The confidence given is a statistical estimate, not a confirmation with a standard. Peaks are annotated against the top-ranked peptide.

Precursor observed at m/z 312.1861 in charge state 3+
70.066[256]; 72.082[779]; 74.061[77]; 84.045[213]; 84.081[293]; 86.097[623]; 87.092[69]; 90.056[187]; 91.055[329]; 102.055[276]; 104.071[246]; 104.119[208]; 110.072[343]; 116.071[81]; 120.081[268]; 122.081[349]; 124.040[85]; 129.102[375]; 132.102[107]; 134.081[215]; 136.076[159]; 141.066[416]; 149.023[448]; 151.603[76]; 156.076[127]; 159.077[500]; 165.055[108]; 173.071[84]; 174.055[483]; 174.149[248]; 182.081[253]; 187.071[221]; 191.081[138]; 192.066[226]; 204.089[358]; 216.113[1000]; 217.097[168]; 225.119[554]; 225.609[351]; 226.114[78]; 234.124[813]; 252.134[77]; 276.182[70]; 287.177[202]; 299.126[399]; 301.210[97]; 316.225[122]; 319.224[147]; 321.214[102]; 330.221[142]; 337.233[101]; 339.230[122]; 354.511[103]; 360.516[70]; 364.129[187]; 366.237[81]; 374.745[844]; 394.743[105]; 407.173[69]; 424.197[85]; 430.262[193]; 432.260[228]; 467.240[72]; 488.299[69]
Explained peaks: 90.056 = y1 | 301.210 = y5 2+ | 374.745 = y6 2+ | 187.071 = b2 | 366.237 = y6-NH3 2+ | 430.262 = y7-H2O 2+ | 159.077 = a2 | 72.082 = V immonium | 84.045 = E-H2O immonium | 84.081 = K-NH3 immonium | 102.055 = E immonium | 120.081 = F immonium
Peptide: GEFKRKVA
Certainty: probable
Formula: C42H71N13O11 | Explained intensity: 25% | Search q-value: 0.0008 | Source protein: Ubiquitin-conjugating enzyme E2 G1 (UBE2G1, P62253) | Protein's organism: Homo sapiens | Observed mass: 933.536 Da | Order taken from the database: G1-E2, K4-V7

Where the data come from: The specimen is from Homo sapiens. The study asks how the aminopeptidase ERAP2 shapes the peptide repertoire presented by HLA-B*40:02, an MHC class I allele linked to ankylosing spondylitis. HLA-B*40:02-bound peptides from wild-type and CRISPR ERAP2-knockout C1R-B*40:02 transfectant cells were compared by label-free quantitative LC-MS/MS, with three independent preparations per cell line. The sample: strain: HMy2.C1R transfected with HLA-B*40:02; material: B lymphoblastoid cells; extract: HLA class I-bound peptides (W6/32 immunoaffinity, acid elution). The peptides went into the measurement without being digested by a protease. The fragmentation method was HCD, and the measurements were made on Q Exactive.